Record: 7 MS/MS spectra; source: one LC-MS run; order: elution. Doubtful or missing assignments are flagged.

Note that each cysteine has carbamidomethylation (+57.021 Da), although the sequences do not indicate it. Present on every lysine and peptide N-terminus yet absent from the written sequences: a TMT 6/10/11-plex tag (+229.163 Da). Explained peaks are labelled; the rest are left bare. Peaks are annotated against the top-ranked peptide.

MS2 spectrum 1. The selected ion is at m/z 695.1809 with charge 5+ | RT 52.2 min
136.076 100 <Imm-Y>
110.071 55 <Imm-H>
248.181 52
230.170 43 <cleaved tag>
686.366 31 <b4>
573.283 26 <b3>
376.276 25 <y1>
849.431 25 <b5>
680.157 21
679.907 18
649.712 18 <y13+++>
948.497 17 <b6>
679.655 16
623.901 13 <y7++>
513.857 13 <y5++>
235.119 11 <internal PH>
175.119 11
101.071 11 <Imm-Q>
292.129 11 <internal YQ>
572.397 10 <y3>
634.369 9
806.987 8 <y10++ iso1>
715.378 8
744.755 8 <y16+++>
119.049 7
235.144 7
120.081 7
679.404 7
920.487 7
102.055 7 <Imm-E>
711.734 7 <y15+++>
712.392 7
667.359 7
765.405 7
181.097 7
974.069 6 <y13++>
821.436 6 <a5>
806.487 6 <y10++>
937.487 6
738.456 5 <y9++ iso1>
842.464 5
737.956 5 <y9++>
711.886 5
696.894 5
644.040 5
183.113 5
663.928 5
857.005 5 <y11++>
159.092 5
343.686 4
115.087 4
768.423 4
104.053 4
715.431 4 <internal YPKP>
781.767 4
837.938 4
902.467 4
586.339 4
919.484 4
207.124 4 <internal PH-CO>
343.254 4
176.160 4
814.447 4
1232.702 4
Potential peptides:
- N[+0.9840]NNLYVYQVGEPHTHLDGYPKPVK isolated at M+1 (very low)
- NNN[+0.9840]LYVYQVGEPHTHLDGYPKPVK isolated at M+1 (very low)
- NN[+0.9840]NLYVYQVGEPHTHLDGYPKPVK isolated at M+1 (very low)

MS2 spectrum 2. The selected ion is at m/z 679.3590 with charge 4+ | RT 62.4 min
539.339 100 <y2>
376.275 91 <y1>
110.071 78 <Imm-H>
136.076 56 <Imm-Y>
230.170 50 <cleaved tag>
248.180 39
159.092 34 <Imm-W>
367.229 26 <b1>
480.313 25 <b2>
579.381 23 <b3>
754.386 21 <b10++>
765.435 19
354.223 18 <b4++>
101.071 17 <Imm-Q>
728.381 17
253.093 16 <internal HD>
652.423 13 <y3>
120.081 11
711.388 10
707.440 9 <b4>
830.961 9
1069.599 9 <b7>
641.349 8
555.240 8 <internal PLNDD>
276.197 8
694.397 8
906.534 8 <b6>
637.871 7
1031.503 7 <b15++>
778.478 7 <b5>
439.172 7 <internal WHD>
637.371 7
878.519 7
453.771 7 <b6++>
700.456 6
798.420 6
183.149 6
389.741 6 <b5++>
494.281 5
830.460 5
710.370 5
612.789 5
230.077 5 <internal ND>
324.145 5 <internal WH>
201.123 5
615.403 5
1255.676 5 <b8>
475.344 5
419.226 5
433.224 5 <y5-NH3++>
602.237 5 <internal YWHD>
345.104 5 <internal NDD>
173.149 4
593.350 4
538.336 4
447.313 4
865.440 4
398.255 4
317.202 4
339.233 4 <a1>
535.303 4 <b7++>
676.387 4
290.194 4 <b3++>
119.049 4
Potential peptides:
- HLVQAQYWHDPLNDDLYK isolated at M+1 (very high)
Modifications: only the fixed ones; Cleavages seen: 12 of 17; Protein: Palmitoyl-protein thioesterase 1 (PPT1, I3K7T1); Residues whose order the peaks leave open: H9-D10, P11-D15

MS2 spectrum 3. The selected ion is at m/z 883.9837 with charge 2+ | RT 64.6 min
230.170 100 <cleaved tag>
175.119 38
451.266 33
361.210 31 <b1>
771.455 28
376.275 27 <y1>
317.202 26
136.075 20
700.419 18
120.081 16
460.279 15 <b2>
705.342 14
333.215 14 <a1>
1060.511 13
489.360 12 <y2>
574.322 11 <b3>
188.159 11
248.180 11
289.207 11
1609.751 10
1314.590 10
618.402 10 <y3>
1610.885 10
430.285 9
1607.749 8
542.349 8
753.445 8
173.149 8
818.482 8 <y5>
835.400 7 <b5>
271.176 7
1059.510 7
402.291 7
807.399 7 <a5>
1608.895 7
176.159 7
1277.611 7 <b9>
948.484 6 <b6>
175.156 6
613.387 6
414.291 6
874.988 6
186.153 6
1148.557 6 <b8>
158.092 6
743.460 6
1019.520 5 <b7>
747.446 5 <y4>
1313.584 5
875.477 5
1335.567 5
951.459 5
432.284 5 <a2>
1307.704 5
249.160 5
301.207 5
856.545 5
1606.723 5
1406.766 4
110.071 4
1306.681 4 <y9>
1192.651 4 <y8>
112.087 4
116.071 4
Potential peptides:
- MVNTCLAEELK isolated at M+1 (very high)
Modifications: only the fixed ones; Cleavages seen: 9 of 10; Protein: BolA family member 2B (BOLA2B, A0A669AZ89); Residues whose order the peaks leave open: T4-C5

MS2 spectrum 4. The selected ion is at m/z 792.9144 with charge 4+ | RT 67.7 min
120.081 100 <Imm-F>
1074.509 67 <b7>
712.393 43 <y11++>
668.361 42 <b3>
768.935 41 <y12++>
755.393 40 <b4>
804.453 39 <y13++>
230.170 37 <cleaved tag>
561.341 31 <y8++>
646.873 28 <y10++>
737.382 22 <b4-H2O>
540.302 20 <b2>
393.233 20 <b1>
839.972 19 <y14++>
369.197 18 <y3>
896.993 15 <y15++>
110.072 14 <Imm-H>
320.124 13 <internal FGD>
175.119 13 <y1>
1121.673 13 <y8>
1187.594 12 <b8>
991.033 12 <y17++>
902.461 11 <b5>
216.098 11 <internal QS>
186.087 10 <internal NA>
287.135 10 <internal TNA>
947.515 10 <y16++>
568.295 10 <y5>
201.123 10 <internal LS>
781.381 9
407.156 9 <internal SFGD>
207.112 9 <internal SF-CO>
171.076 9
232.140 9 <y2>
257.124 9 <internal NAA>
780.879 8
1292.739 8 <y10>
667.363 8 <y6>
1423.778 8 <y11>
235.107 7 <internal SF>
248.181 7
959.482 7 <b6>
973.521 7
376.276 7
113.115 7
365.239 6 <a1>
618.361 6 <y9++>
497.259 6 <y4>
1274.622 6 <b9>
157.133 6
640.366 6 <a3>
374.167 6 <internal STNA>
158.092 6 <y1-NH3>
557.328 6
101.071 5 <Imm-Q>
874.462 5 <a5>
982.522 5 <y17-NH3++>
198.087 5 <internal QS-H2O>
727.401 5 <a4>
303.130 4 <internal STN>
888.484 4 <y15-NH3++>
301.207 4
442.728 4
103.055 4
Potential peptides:
- YFQSFGDLSTNAAIMGNPKVAQHGR isolated at M+1 (very high)
Modifications: only the fixed ones; Cleavages seen: 23 of 24; Protein: Hemoglobin subunit epsilon 1 (HBE1, A0A669DNM1); Residues whose order the peaks leave open: P18-K19

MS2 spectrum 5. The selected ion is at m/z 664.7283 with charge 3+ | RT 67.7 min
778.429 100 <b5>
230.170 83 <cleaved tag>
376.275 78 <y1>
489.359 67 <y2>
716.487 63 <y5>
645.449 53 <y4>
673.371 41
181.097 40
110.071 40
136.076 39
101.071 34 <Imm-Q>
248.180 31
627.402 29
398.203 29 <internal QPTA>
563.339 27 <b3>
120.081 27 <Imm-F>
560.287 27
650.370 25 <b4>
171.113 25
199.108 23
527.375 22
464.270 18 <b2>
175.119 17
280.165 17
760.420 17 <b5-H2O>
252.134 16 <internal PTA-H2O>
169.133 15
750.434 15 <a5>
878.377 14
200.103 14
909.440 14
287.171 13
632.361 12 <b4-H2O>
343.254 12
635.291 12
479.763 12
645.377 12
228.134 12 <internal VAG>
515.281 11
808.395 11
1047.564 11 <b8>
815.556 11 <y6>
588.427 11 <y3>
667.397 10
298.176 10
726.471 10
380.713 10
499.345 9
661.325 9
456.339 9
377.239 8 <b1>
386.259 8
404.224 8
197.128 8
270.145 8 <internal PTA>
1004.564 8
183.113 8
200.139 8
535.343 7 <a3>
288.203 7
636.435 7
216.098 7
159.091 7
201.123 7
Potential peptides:
- FSVSQPTAQVAGVLK isolated at M+2 (high)
Modifications: only the fixed ones; Cleavages seen: 12 of 14; Protein: F-actin-capping protein subunit alpha (capza1a, A0A669BUY7); Residues whose order the peaks leave open: P6-A8

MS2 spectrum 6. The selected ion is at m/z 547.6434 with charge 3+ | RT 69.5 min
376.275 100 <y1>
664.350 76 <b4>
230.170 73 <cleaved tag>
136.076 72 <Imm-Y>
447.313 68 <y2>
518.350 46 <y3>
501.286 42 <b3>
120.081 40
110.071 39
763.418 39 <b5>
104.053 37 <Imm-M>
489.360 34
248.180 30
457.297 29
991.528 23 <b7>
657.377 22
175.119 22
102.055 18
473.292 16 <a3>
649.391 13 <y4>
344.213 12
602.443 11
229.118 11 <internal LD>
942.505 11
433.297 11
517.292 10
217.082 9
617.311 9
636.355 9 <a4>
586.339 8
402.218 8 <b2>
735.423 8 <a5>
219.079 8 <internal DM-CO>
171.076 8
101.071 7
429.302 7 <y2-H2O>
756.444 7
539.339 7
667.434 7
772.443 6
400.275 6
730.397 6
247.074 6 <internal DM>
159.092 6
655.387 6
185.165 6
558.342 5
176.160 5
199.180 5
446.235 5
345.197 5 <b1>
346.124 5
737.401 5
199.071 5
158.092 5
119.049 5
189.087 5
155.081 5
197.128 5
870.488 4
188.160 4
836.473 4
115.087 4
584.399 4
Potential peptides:
- DGVYVLDMAAK isolated at M+1 (very high)
Modifications: only the fixed ones; Cleavages seen: 9 of 10; Protein: ATP-citrate synthase (ACLY, A0A669DA03); Residues whose order the peaks leave open: L6-D7

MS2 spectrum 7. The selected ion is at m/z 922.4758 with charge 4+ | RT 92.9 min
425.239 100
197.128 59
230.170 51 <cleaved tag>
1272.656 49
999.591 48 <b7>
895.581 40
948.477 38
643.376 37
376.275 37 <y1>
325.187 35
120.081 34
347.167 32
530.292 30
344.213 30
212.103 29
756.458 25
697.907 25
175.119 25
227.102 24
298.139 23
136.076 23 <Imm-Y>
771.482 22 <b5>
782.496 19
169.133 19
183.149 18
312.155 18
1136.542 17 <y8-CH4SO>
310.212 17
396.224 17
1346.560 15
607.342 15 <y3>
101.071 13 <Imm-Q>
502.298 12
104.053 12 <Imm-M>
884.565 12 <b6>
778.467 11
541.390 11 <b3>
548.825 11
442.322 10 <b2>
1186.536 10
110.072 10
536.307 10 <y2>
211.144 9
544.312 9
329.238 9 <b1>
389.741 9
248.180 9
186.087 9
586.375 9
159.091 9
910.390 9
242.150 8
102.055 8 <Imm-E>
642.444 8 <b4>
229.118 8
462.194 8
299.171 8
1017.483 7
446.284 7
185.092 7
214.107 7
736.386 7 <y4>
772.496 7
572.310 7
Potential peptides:
- VIVTEIDPINALQAAMEGYEVTTM[+15.9949]DEACK isolated at M+1 (moderate)
- VIVTEIDPINALQAAM[+15.9949]EGYEVTTMDEACK isolated at M+1 (very low)
Protein: adenosylhomocysteinase (AHCY, A0A669D1Q0)

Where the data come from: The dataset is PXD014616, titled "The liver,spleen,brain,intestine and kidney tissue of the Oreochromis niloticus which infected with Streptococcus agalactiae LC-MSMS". The sample material stems from Oreochromis niloticus niloticus. Nile tilapia were infected with a virulent Streptococcus agalactiae strain (HN016) or its attenuated passage-derived strain (YM001), alongside uninfected controls, to study how the pathogen causes acute meningitis. Host tissues were analysed by TMT-labelled quantitative proteomics with high-pH peptide fractionation. Tissue lysis in urea/SDS, reduction, alkylation, trypsin digestion, TMT labelling, pooling, high-pH reversed-phase fractionation, then nanoLC C18 with Q Exactive MS/MS (m/z 350-1300). Sample conditions: fraction: 10. Protease used: trypsin. How were the spectra acquired? On Q Exactive, using HCD.